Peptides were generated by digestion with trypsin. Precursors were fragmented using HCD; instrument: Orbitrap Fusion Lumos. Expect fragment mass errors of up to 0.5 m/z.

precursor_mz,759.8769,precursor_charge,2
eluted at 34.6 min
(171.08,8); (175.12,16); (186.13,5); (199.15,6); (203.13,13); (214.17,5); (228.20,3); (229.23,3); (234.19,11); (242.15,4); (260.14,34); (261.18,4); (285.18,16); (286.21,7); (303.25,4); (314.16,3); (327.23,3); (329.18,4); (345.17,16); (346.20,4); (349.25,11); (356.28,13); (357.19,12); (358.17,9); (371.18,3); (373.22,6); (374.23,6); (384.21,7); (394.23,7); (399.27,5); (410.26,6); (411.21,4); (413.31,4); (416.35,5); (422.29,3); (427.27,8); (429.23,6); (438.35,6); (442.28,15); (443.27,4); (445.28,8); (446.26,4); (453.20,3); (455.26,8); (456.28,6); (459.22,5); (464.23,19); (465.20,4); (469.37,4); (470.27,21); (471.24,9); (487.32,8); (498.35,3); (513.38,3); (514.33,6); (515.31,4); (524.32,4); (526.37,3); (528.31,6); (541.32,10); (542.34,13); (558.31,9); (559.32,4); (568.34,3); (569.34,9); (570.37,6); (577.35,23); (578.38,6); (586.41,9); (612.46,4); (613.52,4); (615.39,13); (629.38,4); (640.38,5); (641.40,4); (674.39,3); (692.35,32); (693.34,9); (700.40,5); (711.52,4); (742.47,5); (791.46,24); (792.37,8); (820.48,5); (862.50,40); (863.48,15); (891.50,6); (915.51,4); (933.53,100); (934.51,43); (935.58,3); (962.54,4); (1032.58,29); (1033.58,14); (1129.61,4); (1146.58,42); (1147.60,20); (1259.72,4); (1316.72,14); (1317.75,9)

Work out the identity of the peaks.
234.19,y2
349.25,y3
464.23,y4
577.35,y5
692.35,y6
791.46,y7
862.50,y8
933.53,y9
1032.58,y10
1146.58,y11
1259.72,y12
1316.72,y13
203.13,b2
260.14,b3
373.22,b4
487.32,b5
586.41,b6
674.39,y6-H2O
915.51,y9-H2O
1129.61,y11-NH3
242.15,b3-H2O
469.37,b5-H2O
470.27,b5-NH3
568.34,b6-H2O
569.34,b6-NH3
640.38,b7-NH3
175.12,a2
345.17,a4
459.22,a5
558.31,a6
629.38,a7
700.40,a8
465.20,y4 M+1
471.24,b5-NH3 M+1
578.38,y5 M+1
693.34,y6 M+1
792.37,y7 M+1
863.48,y8 M+1
934.51,y9 M+1
1033.58,y10 M+1
1147.60,y11 M+1
1317.75,y13 M+1

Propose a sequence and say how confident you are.
AMGLNVAAVDIDDSK
Probability correct: 99%

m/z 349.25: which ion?
It is y3 at m/z 349.25: the last 3 residues (DSK), charge 1+.

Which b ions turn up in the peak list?
b2, b3, b4, b5 and b6.

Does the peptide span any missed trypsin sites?
The peptide contains none.